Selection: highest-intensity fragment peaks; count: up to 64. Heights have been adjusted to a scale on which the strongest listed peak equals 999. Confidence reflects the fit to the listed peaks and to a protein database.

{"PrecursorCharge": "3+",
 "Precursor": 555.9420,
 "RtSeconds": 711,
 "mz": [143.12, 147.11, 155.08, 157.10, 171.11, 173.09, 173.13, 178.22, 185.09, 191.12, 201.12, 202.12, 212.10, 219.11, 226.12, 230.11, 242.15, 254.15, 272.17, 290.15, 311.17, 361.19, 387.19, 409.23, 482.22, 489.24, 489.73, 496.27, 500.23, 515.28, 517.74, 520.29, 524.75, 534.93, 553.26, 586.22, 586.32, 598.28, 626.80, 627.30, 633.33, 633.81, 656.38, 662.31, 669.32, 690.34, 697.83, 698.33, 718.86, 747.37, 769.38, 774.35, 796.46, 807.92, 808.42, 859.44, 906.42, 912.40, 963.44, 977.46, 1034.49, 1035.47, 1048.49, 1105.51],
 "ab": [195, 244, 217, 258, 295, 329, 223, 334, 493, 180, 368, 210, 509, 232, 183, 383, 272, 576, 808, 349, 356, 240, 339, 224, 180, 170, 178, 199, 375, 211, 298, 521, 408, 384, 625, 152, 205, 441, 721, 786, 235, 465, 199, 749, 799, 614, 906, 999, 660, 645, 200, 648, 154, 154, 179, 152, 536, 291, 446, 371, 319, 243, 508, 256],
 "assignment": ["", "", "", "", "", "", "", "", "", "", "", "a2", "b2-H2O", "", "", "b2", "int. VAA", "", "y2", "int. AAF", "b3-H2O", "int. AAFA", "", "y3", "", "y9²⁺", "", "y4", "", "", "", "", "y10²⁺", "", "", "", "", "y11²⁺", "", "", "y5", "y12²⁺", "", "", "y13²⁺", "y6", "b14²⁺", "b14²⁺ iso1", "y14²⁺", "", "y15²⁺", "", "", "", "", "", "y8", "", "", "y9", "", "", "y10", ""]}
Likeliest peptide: [Carbamidomethyl]-ATVAAFAASEGHSHPR (50%) or ATVAAFAASE[Carbamidomethyl]GHSHPR (25%)
Same sequence; the site is what is uncertain.

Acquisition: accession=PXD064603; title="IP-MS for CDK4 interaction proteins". Organism(s): Homo sapiens. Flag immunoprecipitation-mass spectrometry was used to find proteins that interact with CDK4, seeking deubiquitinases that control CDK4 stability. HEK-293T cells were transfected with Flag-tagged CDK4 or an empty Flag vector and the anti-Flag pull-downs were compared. Sample details: strain: HEK-293T; material: cells; genotype: Flag empty vector; treatment: anti-Flag immunoprecipitation; time: 48 h after transfection; extract: Flag M2-agarose pull-down, SDS-PAGE. The enzyme used for digestion was trypsin. MS2 spectra: HCD, acquired on Orbitrap Fusion Lumos.